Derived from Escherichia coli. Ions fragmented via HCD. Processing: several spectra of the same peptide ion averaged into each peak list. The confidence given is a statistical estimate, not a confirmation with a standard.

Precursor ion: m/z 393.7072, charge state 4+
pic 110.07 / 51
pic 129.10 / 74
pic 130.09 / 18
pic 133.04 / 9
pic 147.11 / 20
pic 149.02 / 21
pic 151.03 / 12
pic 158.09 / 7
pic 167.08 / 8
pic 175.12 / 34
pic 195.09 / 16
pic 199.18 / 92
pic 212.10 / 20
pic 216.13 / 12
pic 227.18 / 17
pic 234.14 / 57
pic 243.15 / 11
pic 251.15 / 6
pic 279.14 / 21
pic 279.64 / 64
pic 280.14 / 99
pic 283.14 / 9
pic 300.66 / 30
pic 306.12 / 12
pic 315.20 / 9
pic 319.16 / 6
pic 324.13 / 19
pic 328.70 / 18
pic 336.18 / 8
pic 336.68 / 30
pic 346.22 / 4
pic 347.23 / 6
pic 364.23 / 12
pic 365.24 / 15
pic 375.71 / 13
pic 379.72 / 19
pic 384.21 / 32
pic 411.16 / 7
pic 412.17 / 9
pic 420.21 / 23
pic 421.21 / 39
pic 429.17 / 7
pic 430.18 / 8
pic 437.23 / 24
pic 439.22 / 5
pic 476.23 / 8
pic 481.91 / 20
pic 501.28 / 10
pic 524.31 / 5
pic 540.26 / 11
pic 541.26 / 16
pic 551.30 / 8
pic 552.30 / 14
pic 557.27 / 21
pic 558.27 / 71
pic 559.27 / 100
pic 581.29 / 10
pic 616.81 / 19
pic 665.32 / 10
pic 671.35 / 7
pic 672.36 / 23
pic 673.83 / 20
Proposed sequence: KPNAC(+57.02)KDEQGRLR
Confidence: very likely, 90%
Calculated monoisotopic mass: 1570.7998 Da
Intensity explained: 14%
Backbone bonds with an ion: 9 of 12
Protein: Inosine-5'-monophosphate dehydrogenase (guaB, P0ADG7)
Peak assignments: 175.12 y1, 437.23 y7++, 673.83 y11++, 481.91 y12+++, 379.72 y6++, 616.81 y10++, 501.28 y8++, 665.32 y11-NH3++, 581.29 y9++, 133.04 imm C(cam), 315.20 y5++, 158.09 y1-NH3